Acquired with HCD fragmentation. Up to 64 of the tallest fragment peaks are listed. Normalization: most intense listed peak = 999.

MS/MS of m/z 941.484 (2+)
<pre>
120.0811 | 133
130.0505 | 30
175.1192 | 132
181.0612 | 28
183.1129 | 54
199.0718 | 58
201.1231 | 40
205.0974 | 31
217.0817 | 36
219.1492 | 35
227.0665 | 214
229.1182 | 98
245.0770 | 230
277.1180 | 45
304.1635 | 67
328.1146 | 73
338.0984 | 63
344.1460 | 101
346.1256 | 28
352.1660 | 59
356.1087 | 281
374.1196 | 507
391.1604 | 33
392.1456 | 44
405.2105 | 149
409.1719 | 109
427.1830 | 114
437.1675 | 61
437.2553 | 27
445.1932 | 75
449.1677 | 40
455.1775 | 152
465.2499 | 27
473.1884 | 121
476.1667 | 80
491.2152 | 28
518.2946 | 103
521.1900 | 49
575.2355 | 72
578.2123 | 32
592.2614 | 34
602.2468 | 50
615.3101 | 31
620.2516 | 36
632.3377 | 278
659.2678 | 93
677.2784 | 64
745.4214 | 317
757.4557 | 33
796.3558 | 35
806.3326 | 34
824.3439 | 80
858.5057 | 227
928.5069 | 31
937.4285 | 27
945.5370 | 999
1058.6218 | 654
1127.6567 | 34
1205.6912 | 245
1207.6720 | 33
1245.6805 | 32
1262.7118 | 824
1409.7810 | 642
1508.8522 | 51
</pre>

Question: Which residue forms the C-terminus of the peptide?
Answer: It is arginine (R).

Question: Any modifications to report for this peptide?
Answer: The answer is no.

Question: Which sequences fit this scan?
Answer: EDEVFGFISLLNLTER
Confidence in the match: 99%

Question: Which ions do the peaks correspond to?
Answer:
ion	m/z
y8	945.5370
y11	1262.7118
y9	1058.6218
y12	1409.7810
b3	374.1196
y6	745.4214
b3-H2O	356.1087
y5	632.3377
y10	1205.6912
b2	245.0770
y7	858.5057
b2-H2O	227.0665
b4-H2O	455.1775
y3	405.2105
immonium F	120.0811
y1	175.1192
b4	473.1884
y4	518.2946
internal DEV	344.1460
internal EV	229.1182
b6-H2O	659.2678
b7	824.3439
a4	445.1932
y2	304.1635
b6	677.2784
internal FGF	352.1660
internal IS-H2O	183.1129
y13	1508.8522
b5-H2O	602.2468
internal IS	201.1231
a2	217.0817
b5	620.2516
a7	796.3558
a5	592.2614
b7-H2O	806.3326
y11-NH3	1245.6805
y8-NH3	928.5069
internal FG	205.0974
y5-NH3	615.3101
a3	346.1256
internal DEVF	491.2152
internal FGFI	465.2499
b8	937.4285

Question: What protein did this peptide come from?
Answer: BRCA2 and CDKN1A-interacting protein (BCCIP, Q9P287), residues 121 to 136.

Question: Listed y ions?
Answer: y1, y2, y3, y4, y5, y6, y7, y8, y9, y10, y11, y12 and y13.

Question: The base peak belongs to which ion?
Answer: The peak at m/z 945.5370 is the ion y8, which here means the last 8 residues (SLLNLTER), charge 1+.

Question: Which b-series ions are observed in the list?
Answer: b2, b3, b4, b5, b6, b7 and b8.